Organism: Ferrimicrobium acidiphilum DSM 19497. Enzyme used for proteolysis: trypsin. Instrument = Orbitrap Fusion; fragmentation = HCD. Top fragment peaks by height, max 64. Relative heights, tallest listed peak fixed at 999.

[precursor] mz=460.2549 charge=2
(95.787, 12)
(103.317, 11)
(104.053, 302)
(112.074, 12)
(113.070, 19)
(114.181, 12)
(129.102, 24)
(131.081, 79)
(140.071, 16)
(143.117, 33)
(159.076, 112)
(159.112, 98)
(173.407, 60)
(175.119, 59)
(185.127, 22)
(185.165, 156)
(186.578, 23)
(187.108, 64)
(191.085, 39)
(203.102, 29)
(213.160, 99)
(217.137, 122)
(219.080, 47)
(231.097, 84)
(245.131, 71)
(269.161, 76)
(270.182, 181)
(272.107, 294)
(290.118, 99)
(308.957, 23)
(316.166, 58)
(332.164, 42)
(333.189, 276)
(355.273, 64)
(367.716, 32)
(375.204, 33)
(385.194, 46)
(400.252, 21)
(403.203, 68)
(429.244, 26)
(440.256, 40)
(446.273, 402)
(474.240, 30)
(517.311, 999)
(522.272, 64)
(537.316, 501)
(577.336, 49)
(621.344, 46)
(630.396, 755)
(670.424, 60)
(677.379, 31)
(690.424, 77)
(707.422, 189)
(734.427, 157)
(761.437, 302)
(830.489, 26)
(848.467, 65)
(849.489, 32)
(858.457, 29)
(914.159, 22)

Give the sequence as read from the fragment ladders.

The precursor ion (m/z 460.2549, charge 2+) has a neutral mass of 918.495 Da.

y series, reading in from the C-terminus, initial value water plus a proton (19.018):
y1 175.119: +156.101 = R
y3 333.189: +158.070 = a gap, perhaps A + S, or G + T
y4 446.273: +113.084 = L/I
y5 517.311: +71.038 = A
y6 630.396: +113.085 = L/I
y7 761.437: +131.041 = M
y8 848.467: +87.030 = S
The gap from the last y ion to the whole peptide (MH+) is 71.04, which corresponds to A

Starting from a proton (1.007), the b series reads from the N-terminus:
b2 159.076: +158.069 = a gap, perhaps A + S, or G + T
b3 290.118: +131.042 = M
b4 403.203: +113.085 = L/I
b5 474.240: +71.037 = A

Partial sequence: ASMLAL<gap 158.070>R. Leu and Ile weigh the same, so both are written L.

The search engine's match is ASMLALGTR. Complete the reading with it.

GT accounts for the 158.070 gap (calc. 158.069).
Calculated mass 918.496 Da; observed 918.495 Da.

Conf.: almost certain
Peak labels:
imm M: 104.053
a2: 131.081
b2: 159.076
y1: 175.119
LA internal: 185.127
SM-CO internal: 191.085
ML-CO internal: 217.137
SM internal: 219.080
ML internal: 245.131
b3-H2O: 272.107
b3: 290.118
y3-NH3: 316.166
SML internal: 332.164
y3: 333.189
b4-H2O: 385.194
b4: 403.203
y4-NH3: 429.244
y4: 446.273
b5: 474.240
y5: 517.311
y6: 630.396
y7: 761.437
y8: 848.467